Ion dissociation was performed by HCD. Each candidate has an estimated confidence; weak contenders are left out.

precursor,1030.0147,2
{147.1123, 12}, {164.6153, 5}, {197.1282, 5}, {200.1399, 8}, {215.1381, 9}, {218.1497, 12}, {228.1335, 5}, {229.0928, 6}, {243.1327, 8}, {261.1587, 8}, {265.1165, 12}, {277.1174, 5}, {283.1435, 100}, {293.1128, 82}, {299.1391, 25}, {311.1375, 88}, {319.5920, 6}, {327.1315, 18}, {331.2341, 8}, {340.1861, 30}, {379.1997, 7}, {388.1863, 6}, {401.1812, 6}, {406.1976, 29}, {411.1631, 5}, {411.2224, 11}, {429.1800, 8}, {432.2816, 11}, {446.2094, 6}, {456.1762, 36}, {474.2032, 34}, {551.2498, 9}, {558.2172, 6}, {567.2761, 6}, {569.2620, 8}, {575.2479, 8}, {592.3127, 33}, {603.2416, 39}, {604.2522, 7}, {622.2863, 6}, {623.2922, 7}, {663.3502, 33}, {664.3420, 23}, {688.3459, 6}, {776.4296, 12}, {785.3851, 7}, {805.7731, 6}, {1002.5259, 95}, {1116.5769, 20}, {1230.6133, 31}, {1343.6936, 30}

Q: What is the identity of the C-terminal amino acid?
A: K, that is, lysine.

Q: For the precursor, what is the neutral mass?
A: 2058.015 Da. Working: subtract the proton mass 1.00728 from the m/z, then multiply by 2.

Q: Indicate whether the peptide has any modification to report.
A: Yes. Present: carbamidomethylation on C13.

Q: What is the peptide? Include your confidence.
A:
1) FYYEILNNPELAC[+57.0215]TLAK (confidence 0.99)

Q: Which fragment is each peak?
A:
147.1123 → y1
218.1497 → y2
331.2341 → y3
432.2816 → y4
592.3127 → y5
663.3502 → y6
776.4296 → y7
1002.5259 → y9
1116.5769 → y10
1230.6133 → y11
1343.6936 → y12
311.1375 → b2
474.2032 → b3
603.2416 → b4
200.1399 → y2-H2O
283.1435 → a2
446.2094 → a3
575.2479 → a4
197.1282 → internal TL-H2O
215.1381 → internal TL
228.1335 → internal LN
229.0928 → internal NN
243.1327 → internal EI
265.1165 → internal YE-CO
293.1128 → internal YE
299.1391 → internal YY-CO
327.1315 → internal YY
340.1861 → internal PEL
388.1863 → internal YEI-H2O
406.1976 → internal YEI
411.2224 → internal PELA
456.1762 → internal YYE
569.2620 → internal YYEI